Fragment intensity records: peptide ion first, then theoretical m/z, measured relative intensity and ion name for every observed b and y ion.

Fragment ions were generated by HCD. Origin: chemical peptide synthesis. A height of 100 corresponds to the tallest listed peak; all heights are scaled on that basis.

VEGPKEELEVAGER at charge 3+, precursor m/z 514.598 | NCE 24
moz = 175.119 height = 5 assignment = y1
moz = 216.614 height = 5 assignment = y4^2
moz = 229.118 height = 31 assignment = b2
moz = 266.148 height = 17 assignment = y5^2
moz = 286.140 height = 3 assignment = b3
moz = 304.162 height = 3 assignment = y2
moz = 330.669 height = 2 assignment = y6^2
moz = 361.183 height = 60 assignment = y3
moz = 385.190 height = 4 assignment = b7^2
moz = 387.211 height = 2 assignment = y7^2
moz = 432.220 height = 100 assignment = y4
moz = 441.732 height = 10 assignment = b8^2
moz = 506.253 height = 33 assignment = b9^2
moz = 531.289 height = 64 assignment = y5
moz = 555.787 height = 12 assignment = b10^2
moz = 580.301 height = 2 assignment = y10^2
moz = 591.306 height = 3 assignment = b11^2
moz = 628.828 height = 5 assignment = y11^2
moz = 640.330 height = 2 assignment = b6
moz = 657.338 height = 77 assignment = y12^2
moz = 660.331 height = 28 assignment = y6
moz = 721.860 height = 19 assignment = y13^2
moz = 769.373 height = 24 assignment = b7
moz = 773.415 height = 2 assignment = y7
moz = 882.457 height = 25 assignment = b8
moz = 1011.499 height = 53 assignment = b9
moz = 1031.500 height = 2 assignment = y9
moz = 1110.568 height = 3 assignment = b10

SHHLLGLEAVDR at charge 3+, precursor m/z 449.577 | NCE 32
moz = 175.119 height = 58 assignment = y1
moz = 195.111 height = 5 assignment = y3^2
moz = 225.098 height = 17 assignment = b2
moz = 230.629 height = 2 assignment = y4^2
moz = 238.124 height = 3 assignment = b4^2
moz = 290.146 height = 34 assignment = y2
moz = 294.666 height = 3 assignment = b5^2
moz = 323.177 height = 17 assignment = b6^2
moz = 362.157 height = 66 assignment = b3
moz = 379.719 height = 8 assignment = b7^2
moz = 389.214 height = 42 assignment = y3
moz = 444.240 height = 5 assignment = b8^2
moz = 460.251 height = 100 assignment = y4
moz = 475.241 height = 40 assignment = b4
moz = 529.293 height = 2 assignment = b10^2
moz = 588.325 height = 12 assignment = b5
moz = 589.294 height = 84 assignment = y5
moz = 645.347 height = 50 assignment = b6
moz = 702.378 height = 8 assignment = y6
moz = 758.431 height = 9 assignment = b7
moz = 759.400 height = 33 assignment = y7
moz = 872.484 height = 2 assignment = y8
moz = 887.473 height = 3 assignment = b8

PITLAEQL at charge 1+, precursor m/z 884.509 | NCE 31
moz = 132.102 height = 2 assignment = y1
moz = 211.144 height = 36 assignment = b2
moz = 260.160 height = 17 assignment = y2
moz = 312.192 height = 100 assignment = b3
moz = 389.203 height = 6 assignment = y3
moz = 425.276 height = 54 assignment = b4
moz = 460.240 height = 3 assignment = y4
moz = 496.313 height = 46 assignment = b5
moz = 573.324 height = 6 assignment = y5
moz = 625.356 height = 43 assignment = b6
moz = 674.372 height = 6 assignment = y6
moz = 753.414 height = 18 assignment = b7

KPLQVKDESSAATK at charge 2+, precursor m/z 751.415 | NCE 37
moz = 147.113 height = 69 assignment = y1
moz = 226.155 height = 33 assignment = b2
moz = 248.160 height = 100 assignment = y2
moz = 319.198 height = 45 assignment = y3
moz = 339.239 height = 22 assignment = b3
moz = 390.235 height = 15 assignment = y4
moz = 405.248 height = 15 assignment = b7^2
moz = 477.267 height = 14 assignment = y5
moz = 564.299 height = 29 assignment = y6
moz = 566.366 height = 41 assignment = b5
moz = 638.841 height = 15 assignment = y12^2
moz = 687.367 height = 69 assignment = y13^2
moz = 693.341 height = 25 assignment = y7
moz = 808.368 height = 46 assignment = y8
moz = 936.463 height = 63 assignment = y9
moz = 1035.532 height = 49 assignment = y10
moz = 1163.590 height = 34 assignment = y11
moz = 1183.632 height = 24 assignment = b11
moz = 1254.669 height = 13 assignment = b12
moz = 1276.674 height = 25 assignment = y12
moz = 1373.727 height = 24 assignment = y13

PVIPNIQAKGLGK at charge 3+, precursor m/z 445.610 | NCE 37
moz = 147.113 height = 10 assignment = y1
moz = 197.128 height = 100 assignment = b2
moz = 204.134 height = 26 assignment = y2
moz = 310.213 height = 26 assignment = b3
moz = 317.218 height = 6 assignment = y3
moz = 374.240 height = 36 assignment = y4
moz = 407.265 height = 6 assignment = b4
moz = 407.761 height = 2 assignment = y8^2
moz = 464.782 height = 4 assignment = y9^2
moz = 502.335 height = 20 assignment = y5
moz = 513.309 height = 26 assignment = y10^2
moz = 521.308 height = 17 assignment = b5
moz = 569.851 height = 1 assignment = y11^2
moz = 573.372 height = 30 assignment = y6
moz = 634.392 height = 2 assignment = b6
moz = 701.430 height = 17 assignment = y7
moz = 814.515 height = 16 assignment = y8
moz = 928.557 height = 14 assignment = y9
moz = 1025.610 height = 7 assignment = y10

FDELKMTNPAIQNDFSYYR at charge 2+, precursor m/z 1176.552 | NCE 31
moz = 175.119 height = 12 assignment = y1
moz = 263.103 height = 42 assignment = b2
moz = 338.182 height = 11 assignment = y2
moz = 392.145 height = 100 assignment = b3
moz = 501.246 height = 7 assignment = y3
moz = 505.229 height = 40 assignment = b4
moz = 588.278 height = 13 assignment = y4
moz = 633.324 height = 11 assignment = b5
moz = 735.346 height = 47 assignment = y5
moz = 764.365 height = 41 assignment = b6
moz = 850.373 height = 7 assignment = y6
moz = 865.412 height = 25 assignment = b7
moz = 924.441 height = 20 assignment = y15^2
moz = 964.416 height = 20 assignment = y7
moz = 979.455 height = 32 assignment = b8
moz = 980.983 height = 10 assignment = y16^2
moz = 1045.504 height = 6 assignment = y17^2
moz = 1092.474 height = 38 assignment = y8
moz = 1147.545 height = 3 assignment = b10
moz = 1205.559 height = 17 assignment = y9
moz = 1260.629 height = 5 assignment = b11
moz = 1276.596 height = 12 assignment = y10
moz = 1373.648 height = 99 assignment = y11
moz = 1487.691 height = 20 assignment = y12
moz = 1588.739 height = 23 assignment = y13
moz = 1719.780 height = 11 assignment = y14

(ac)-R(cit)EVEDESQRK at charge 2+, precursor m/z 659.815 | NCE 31
moz = 147.113 height = 6 assignment = y1
moz = 200.103 height = 53 assignment = b1
moz = 303.214 height = 7 assignment = y2
moz = 324.177 height = 2 assignment = y5^2
moz = 329.146 height = 28 assignment = b2
moz = 381.691 height = 2 assignment = y6^2
moz = 428.214 height = 6 assignment = b3
moz = 431.272 height = 2 assignment = y3
moz = 446.212 height = 12 assignment = y7^2
moz = 495.746 height = 31 assignment = y8^2
moz = 518.305 height = 21 assignment = y4
moz = 560.267 height = 56 assignment = y9^2
moz = 647.347 height = 40 assignment = y5
moz = 762.374 height = 55 assignment = y6
moz = 891.417 height = 100 assignment = y7
moz = 990.485 height = 55 assignment = y8
moz = 1119.528 height = 88 assignment = y9

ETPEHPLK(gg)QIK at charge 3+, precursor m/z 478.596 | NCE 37
moz = 147.113 height = 25 assignment = y1
moz = 231.098 height = 7 assignment = b2
moz = 260.197 height = 10 assignment = y2
moz = 346.156 height = 10 assignment = b6^2
moz = 372.242 height = 1 assignment = y5^2
moz = 388.255 height = 11 assignment = y3
moz = 420.769 height = 25 assignment = y6^2
moz = 489.298 height = 22 assignment = y7^2
moz = 553.819 height = 3 assignment = y8^2
moz = 602.346 height = 12 assignment = y9^2
moz = 630.393 height = 30 assignment = y4
moz = 743.477 height = 17 assignment = y5
moz = 840.530 height = 100 assignment = y6
moz = 977.589 height = 6 assignment = y7
moz = 1106.632 height = 2 assignment = y8

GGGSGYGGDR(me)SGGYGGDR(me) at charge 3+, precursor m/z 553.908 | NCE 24
moz = 115.050 height = 3 assignment = b2
moz = 172.072 height = 4 assignment = b3
moz = 189.135 height = 1 assignment = y1
moz = 259.104 height = 7 assignment = b4
moz = 316.125 height = 4 assignment = b5
moz = 418.204 height = 3 assignment = y4
moz = 476.733 height = 3 assignment = y9^2
moz = 479.188 height = 5 assignment = b6
moz = 534.247 height = 2 assignment = y10^2
moz = 536.210 height = 1 assignment = b7
moz = 562.758 height = 15 assignment = y11^2
moz = 591.268 height = 100 assignment = y12^2
moz = 638.289 height = 1 assignment = y6
moz = 672.800 height = 35 assignment = y13^2
moz = 701.311 height = 64 assignment = y14^2
moz = 744.827 height = 12 assignment = y15^2
moz = 773.337 height = 7 assignment = y16^2